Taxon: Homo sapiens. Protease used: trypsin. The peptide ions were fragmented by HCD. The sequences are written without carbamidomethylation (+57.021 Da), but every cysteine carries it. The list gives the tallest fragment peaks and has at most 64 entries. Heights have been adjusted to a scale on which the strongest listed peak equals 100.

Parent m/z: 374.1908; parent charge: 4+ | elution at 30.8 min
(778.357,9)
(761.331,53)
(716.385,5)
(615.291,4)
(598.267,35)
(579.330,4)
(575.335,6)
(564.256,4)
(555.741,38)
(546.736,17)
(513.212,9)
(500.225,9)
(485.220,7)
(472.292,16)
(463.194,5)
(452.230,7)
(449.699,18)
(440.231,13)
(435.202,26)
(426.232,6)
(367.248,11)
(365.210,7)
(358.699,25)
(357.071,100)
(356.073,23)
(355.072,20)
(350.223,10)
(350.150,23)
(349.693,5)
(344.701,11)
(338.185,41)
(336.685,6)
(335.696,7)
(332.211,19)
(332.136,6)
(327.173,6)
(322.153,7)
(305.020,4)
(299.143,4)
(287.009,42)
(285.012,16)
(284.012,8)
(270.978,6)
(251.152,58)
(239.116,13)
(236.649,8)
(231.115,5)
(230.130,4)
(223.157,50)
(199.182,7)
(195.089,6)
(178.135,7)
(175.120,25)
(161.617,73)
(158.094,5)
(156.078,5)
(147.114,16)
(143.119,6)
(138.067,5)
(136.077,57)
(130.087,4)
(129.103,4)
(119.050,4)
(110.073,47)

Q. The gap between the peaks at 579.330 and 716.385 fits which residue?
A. The residue matching the gap of 137.055 is histidine (H), residue mass 137.059.

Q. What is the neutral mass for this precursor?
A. The m/z less the proton mass (1.00728), all multiplied by 4, is 1492.734 Da.

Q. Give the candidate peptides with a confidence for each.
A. HLVQTHYYNYR
Probability: 99%

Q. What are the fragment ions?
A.
* 251.152 = b2
* 136.077 = Imm-Y
* 761.331 = y5-NH3
* 223.157 = a2
* 110.073 = Imm-H
* 338.185 = y2
* 598.267 = y4-NH3
* 435.202 = y3-NH3
* 358.699 = b6(2+)
* 175.120 = y1
* 332.211 = b3-H2O
* 449.699 = y6-NH3(2+)
* 440.231 = b7(2+)
* 239.116 = TH internal
* 350.223 = b3
* 500.225 = y7-NH3(2+)
* 778.357 = y5
* 452.230 = y3
* 716.385 = b6
* 349.693 = b6-H2O(2+)
* 158.094 = y1-NH3
* 579.330 = b5
* 615.291 = y4
* 564.256 = y8-NH3(2+)

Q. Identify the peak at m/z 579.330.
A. The signal at m/z 579.330 corresponds to b5, namely the first 5 residues (HLVQT), charge 1+.

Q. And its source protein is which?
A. Ribonuclease P protein subunit p40 (RPP40, O75818), residues 31 to 41.